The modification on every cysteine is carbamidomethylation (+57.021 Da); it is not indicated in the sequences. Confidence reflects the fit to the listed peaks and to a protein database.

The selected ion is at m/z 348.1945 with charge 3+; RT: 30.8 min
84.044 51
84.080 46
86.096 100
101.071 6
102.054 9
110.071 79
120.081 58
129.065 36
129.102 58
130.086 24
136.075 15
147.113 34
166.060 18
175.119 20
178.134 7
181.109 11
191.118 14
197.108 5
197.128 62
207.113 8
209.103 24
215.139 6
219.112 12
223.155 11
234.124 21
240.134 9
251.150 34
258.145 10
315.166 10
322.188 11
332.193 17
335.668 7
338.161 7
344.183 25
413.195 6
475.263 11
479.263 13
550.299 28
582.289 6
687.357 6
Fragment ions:
mz,ion
147.113,y1 +K
332.193,y3 +GQ
479.263,y4 +F
240.134,y4^2+
550.299,y5 +A
687.357,y6 +H
344.183,y6^2+
129.102,y1-H2O
130.086,y1-NH3
258.145,y2-NH3
315.166,y3-NH3
335.668,y6-NH3^2+
475.263,b4-H2O
102.054,a1
215.139,a2
181.109,internal-HA-CO
191.118,internal-AF-CO
209.103,internal-HA
219.112,internal-AF
223.155,internal-LH-CO
251.150,internal-LH
322.188,internal-LHA
413.195,internal-HAFG
84.044,imm. E-H2O
84.080,imm. K-NH3
86.096,imm. L/I
101.071,imm. Q
110.071,imm. H
120.081,imm. F
Peptide call: EILHAFGQK [confident]
Precursor mass error: +0.9 ppm | Matched intensity: 78% | Protein's organism: Toxoplasma gondii | Precursor neutral mass: 1041.562 Da | Order not fixed by the main ion series: E1-L3, G7-Q8

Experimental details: Sample from Toxoplasma gondii ME49. Recorded for this sample: strain: ME49; extract: in-gel tryptic digest. Proteins were digested with trypsin. Instrument | Orbitrap Eclipse.